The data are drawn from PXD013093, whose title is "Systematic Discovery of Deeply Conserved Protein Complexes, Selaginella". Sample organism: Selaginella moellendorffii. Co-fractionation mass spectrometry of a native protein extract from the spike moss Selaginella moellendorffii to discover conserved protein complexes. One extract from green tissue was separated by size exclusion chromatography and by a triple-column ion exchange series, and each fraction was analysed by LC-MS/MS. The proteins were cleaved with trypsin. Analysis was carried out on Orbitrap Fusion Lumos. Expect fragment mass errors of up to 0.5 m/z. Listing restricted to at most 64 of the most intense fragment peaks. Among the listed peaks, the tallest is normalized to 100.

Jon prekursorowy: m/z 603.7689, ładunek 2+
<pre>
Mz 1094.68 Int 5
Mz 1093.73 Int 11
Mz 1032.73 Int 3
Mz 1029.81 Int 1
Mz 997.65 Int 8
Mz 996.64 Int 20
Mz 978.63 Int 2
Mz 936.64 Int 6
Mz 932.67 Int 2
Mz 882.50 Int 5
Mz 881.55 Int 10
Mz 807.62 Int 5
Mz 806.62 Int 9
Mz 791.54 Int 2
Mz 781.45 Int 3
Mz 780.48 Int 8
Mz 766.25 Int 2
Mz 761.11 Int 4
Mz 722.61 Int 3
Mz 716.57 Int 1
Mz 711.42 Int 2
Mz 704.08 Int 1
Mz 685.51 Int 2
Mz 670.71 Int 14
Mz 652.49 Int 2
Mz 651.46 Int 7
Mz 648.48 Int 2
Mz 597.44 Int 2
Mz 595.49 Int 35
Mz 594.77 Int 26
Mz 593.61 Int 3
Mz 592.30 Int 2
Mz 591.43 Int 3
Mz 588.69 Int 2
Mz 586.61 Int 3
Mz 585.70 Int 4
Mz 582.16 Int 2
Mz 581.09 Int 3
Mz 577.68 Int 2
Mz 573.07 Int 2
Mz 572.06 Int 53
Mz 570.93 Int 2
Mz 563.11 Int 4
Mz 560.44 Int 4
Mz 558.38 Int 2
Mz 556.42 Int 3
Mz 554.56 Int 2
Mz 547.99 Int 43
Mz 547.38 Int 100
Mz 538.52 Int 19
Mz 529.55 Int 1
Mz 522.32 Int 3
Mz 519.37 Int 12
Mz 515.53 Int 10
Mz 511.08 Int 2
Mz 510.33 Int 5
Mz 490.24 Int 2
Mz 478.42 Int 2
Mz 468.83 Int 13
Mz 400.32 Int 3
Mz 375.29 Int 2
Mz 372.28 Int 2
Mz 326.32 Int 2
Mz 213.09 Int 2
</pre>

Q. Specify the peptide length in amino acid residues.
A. Its length is 10 residues.

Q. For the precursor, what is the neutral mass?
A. 1205.523 Da. Working: subtract the proton mass 1.00728 from the m/z, then multiply by 2.

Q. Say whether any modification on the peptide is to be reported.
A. Yes, modified as follows: oxidation on M7.

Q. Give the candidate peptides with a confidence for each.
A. IPDTEEM[+15.9949]AER (confidence 0.99)

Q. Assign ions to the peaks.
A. y9 2+ = 547.38, parent-H2O 2+ = 594.77, y8 = 996.64, y9-H2O 2+ or b5-H2O = 538.52, y9 = 1093.73, y7 = 881.55, y6 = 780.48, y8 isotope = 997.65, y5 = 651.46, y7 isotope = 882.50, y9 isotope = 1094.68, y4 = 522.32, b5 = 556.42, y6 isotope = 781.45, y5 isotope = 652.49

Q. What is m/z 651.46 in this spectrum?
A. You are looking at y5 at m/z 651.46, which corresponds to the last 5 residues (EMAER), charge 1+.